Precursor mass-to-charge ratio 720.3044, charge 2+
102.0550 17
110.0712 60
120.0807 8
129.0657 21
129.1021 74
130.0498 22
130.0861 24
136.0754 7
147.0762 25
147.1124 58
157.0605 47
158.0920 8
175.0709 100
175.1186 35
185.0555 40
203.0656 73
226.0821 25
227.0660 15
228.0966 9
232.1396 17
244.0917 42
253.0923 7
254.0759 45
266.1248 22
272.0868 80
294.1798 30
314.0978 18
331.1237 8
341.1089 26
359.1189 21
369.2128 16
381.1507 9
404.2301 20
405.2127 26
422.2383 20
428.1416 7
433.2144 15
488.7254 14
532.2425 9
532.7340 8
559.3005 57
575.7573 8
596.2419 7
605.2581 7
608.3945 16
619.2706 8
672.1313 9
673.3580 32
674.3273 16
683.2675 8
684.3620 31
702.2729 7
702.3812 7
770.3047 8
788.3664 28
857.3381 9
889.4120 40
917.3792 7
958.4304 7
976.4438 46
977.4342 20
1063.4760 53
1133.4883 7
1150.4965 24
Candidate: DSSSSSTNDHQFK (almost certain, 99%)
Modifications: none
Theoretical neutral mass: 1438.5961 Da
Share of listed intensity explained: 61%
Bond coverage: 11 of 12
Protein match: Uncharacterized protein YGR237C (YGR237C, P50089)
Residues: 754-766
Species: Saccharomyces cerevisiae
Neutral mass: 1438.594 Da
Identified fragments:
- immonium H, 110.0712
- immonium F, 120.0807
- y1-H2O, 129.1021
- y1-NH3, 130.0861
- y1, 147.1124
- a2, 175.0709
- b2-H2O, 185.0555
- b2, 203.0656
- int(DH), 253.0923
- int(HQ), 266.1248
- b3-H2O, 272.0868
- y2, 294.1798
- int(TND), 331.1237
- b4-H2O, 359.1189
- int(DHQ), 381.1507
- y3-H2O, 404.2301
- y3-NH3, 405.2127
- y3, 422.2383
- y8++, 488.7254
- y9++, 532.2425
- y4, 559.3005
- y10++, 575.7573
- y11++, 619.2706
- y5, 674.3273
- y6, 788.3664
- y7, 889.4120
- y8-H2O, 958.4304
- y8, 976.4438
- y9, 1063.4760
- y10-NH3, 1133.4883

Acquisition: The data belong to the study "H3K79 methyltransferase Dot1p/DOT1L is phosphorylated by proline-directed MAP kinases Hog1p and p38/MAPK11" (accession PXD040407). The sample derives from Saccharomyces cerevisiae. The sample: material: purified Dot1p protein (gel band). The protein sample was treated with trypsin for digestion. The mass spectrometer was Q Exactive HF.